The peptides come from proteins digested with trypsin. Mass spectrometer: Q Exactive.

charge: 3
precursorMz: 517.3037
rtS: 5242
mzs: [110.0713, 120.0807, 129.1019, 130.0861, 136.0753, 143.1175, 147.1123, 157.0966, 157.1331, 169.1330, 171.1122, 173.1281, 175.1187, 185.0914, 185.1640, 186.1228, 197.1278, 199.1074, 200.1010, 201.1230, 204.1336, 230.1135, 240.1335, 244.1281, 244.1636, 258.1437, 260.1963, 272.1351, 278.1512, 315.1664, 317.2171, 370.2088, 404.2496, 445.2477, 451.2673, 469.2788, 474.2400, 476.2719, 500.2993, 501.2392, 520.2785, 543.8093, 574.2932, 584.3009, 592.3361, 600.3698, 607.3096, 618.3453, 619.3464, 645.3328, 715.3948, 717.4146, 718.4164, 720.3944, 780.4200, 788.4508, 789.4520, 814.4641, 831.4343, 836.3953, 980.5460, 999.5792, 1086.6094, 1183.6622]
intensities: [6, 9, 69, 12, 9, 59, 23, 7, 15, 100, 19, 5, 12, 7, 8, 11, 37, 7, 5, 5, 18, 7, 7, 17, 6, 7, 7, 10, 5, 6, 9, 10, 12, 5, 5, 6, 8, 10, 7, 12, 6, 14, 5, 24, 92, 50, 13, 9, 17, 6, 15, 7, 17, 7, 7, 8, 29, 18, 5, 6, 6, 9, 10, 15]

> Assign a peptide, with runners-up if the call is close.
  AVPVPSGKVDPVSLGK, 99%

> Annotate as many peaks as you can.
y1 147.1123; y2 204.1336; y3 317.2171; y4 404.2496; y6 600.3698; y7 715.3948; y8 814.4641; y10 999.5792; y11 1086.6094; y11^2 543.8093; y12 1183.6622; y12^2 592.3361; b2 171.1122; y1-H2O 129.1019; y1-NH3 130.0861; y2-H2O 186.1228; b8-H2O 718.4164; a2 143.1175; int. PS-CO 157.0966; int. VP-CO 169.1330; int. SL-CO 173.1281; int. PS 185.0914; int. VP 197.1278; int. SL 201.1230; int. SLG-H2O 240.1335; int. SLG 258.1437; int. PSGK 370.2088; int. PSGKV 469.2788; int. PSGKVD 584.3009

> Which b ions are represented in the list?
b2.